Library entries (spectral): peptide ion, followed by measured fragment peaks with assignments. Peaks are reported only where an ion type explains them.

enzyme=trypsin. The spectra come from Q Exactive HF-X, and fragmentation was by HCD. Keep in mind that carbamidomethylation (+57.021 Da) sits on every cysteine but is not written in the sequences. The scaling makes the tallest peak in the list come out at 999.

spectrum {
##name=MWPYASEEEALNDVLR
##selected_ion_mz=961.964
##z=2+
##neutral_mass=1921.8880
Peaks
104.055 ... 110 (Imm-M)
159.093 ... 63 (Imm-W)
175.122 ... 122 (y1)
233.132 ... 482 (int PY-28)
261.127 ... 407 (int PY)
288.207 ... 72 (y2)
290.136 ... 624 (a2)
318.132 ... 382 (b2)
332.165 ... 429 (int PYA)
387.277 ... 117 (y3)
419.198 ... 98 (int PYAS)
502.308 ... 63 (y4)
548.242 ... 83 (int PYASE)
616.355 ... 218 (y5)
649.287 ... 56 (b5)
677.285 ... 71 (int PYASEE)
729.438 ... 175 (y6)
794.396 ... 147 (y14-18(2+))
800.476 ... 219 (y7)
803.402 ... 999 (y14(2+))
896.446 ... 81 (y15(2+))
929.518 ... 208 (y8)
1058.562 ... 257 (y9)
1187.607 ... 164 (y10)
1274.641 ... 446 (y11)
1345.679 ... 388 (y12)
1508.744 ... 118 (y13)
1605.799 ... 430 (y14)
}
Confidence in the match: almost certain

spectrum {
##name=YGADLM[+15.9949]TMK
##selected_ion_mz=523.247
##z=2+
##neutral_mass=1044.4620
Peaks
104.055 ... 52 (Imm-M)
129.104 ... 147 (y1-18)
130.088 ... 59 (y1-17)
136.078 ... 999 (Imm-Y)
147.115 ... 130 (y1)
193.100 ... 96 (a2)
221.095 ... 242 (b2)
278.156 ... 23 (y2)
292.134 ... 25 (b3)
379.207 ... 50 (y3)
526.242 ... 39 (y4)
575.328 ... 41 (y5-64)
690.360 ... 41 (y6-64)
754.357 ... 74 (y6)
761.397 ... 60 (y7-64)
818.420 ... 155 (y8-64)
825.395 ... 90 (y7)
882.418 ... 230 (y8)
}
Confidence in the match: almost certain